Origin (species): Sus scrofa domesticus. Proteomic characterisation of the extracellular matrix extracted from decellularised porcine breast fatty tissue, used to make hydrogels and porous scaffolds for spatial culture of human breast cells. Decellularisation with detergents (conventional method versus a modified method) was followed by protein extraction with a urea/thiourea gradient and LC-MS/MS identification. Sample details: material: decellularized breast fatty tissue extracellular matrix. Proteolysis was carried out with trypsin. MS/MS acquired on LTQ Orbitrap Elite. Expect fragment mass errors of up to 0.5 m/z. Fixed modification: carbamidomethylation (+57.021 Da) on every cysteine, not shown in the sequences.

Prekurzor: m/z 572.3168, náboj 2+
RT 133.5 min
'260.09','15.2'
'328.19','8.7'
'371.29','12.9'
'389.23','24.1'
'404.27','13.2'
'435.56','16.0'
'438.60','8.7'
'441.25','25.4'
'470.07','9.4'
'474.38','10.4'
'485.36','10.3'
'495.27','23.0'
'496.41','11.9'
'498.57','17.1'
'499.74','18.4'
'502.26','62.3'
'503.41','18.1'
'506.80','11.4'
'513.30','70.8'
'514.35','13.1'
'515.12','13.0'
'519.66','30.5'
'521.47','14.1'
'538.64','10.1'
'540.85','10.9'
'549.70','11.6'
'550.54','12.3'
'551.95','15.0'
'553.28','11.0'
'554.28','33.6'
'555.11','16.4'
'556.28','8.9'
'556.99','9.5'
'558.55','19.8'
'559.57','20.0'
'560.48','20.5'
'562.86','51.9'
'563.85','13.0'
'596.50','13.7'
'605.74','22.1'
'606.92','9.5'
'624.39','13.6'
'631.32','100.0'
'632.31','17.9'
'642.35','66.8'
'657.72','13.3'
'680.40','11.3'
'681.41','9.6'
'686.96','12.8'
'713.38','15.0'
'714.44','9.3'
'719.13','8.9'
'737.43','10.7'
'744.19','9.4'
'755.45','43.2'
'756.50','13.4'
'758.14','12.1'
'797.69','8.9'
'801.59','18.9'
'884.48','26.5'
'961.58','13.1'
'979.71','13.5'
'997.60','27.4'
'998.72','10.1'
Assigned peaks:
260.09 y2
389.23 y3
502.26 y4
631.32 y5
801.59 y7
513.30 b5
642.35 b6
755.45 b7
884.48 b8
997.60 b9
495.27 b5-H2O
624.39 b6-H2O
737.43 b7-H2O
485.36 a5 or y4-NH3
562.86 parent-H2O²⁺
503.41 y4+i
514.35 b5+i
632.31 y5+i
756.50 b7+i
998.72 b9+i
Putative IDs:
1. TIQGLEIELQ | 50%
2. TLQGLEIELQ | 50%
Precursor neutral mass: 1142.619 Da